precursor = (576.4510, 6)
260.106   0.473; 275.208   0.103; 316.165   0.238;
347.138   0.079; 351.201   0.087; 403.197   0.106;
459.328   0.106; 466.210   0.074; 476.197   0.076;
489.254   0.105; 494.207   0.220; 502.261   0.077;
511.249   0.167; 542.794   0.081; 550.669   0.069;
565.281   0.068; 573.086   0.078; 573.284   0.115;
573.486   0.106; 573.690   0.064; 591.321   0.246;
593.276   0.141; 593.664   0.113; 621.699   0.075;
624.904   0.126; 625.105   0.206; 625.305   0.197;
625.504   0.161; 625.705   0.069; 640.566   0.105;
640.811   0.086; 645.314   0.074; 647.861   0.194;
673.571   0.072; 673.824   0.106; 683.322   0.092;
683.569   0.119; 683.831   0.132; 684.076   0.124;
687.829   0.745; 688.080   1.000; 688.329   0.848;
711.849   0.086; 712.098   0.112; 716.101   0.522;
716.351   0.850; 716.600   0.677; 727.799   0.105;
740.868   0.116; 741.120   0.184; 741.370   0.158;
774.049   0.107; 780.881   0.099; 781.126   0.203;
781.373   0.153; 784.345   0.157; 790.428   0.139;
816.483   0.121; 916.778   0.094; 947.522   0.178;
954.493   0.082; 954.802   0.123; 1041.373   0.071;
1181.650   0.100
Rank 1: FSVC[+57.0215]VLGDQQHC[+57.0215]DEAKAVDIPHMDIEALKK
Est. probability: 0.90
Mods: carbamidomethylation on C4 and carbamidomethylation on C12
Formula: C148H237N41O48S3
Precursor mass error: +2.8 ppm
Cleavages seen: 13 of 29
From protein: Large ribosomal subunit protein uL1 (RPL10A, P62906)
Position in protein: 63-92
Precursor neutral mass: 3452.662 Da
Assignments:
260.106   0.473 unassigned; 275.208   0.103 y2+; 316.165   0.238 b3-H2O+;
347.138   0.079 unassigned; 351.201   0.087 unassigned; 403.197   0.106 unassigned;
459.328   0.106 y4+; 466.210   0.074 a4+; 476.197   0.076 b4-H2O+;
489.254   0.105 unassigned; 494.207   0.220 b4+; 502.261   0.077 unassigned;
511.249   0.167 unassigned; 542.794   0.081 y9++; 550.669   0.069 unassigned;
565.281   0.068 a5+; 573.086   0.078 unassigned; 573.284   0.115 unassigned;
573.486   0.106 unassigned; 573.690   0.064 unassigned; 591.321   0.246 y10++;
593.276   0.141 b5+; 593.664   0.113 y16+++; 621.699   0.075 unassigned;
624.904   0.126 unassigned; 625.105   0.206 unassigned; 625.305   0.197 unassigned;
625.504   0.161 unassigned; 625.705   0.069 unassigned; 640.566   0.105 unassigned;
640.811   0.086 unassigned; 645.314   0.074 unassigned; 647.861   0.194 y11++;
673.571   0.072 unassigned; 673.824   0.106 unassigned; 683.322   0.092 unassigned;
683.569   0.119 unassigned; 683.831   0.132 unassigned; 684.076   0.124 unassigned;
687.829   0.745 unassigned; 688.080   1.000 unassigned; 688.329   0.848 unassigned;
711.849   0.086 unassigned; 712.098   0.112 unassigned; 716.101   0.522 unassigned;
716.351   0.850 unassigned; 716.600   0.677 unassigned; 727.799   0.105 unassigned;
740.868   0.116 unassigned; 741.120   0.184 unassigned; 741.370   0.158 unassigned;
774.049   0.107 y20+++; 780.881   0.099 unassigned; 781.126   0.203 unassigned;
781.373   0.153 unassigned; 784.345   0.157 unassigned; 790.428   0.139 y14++;
816.483   0.121 y7+; 916.778   0.094 y24+++; 947.522   0.178 y8+;
954.493   0.082 unassigned; 954.802   0.123 unassigned; 1041.373   0.071 unassigned;
1181.650   0.100 unassigned

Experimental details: Taxon: Homo sapiens. Recorded for this sample: strain: HEK-293T; material: cells. The protein sample was treated with trypsin for digestion. Mass spectrometer Q Exactive, fragmentation HCD.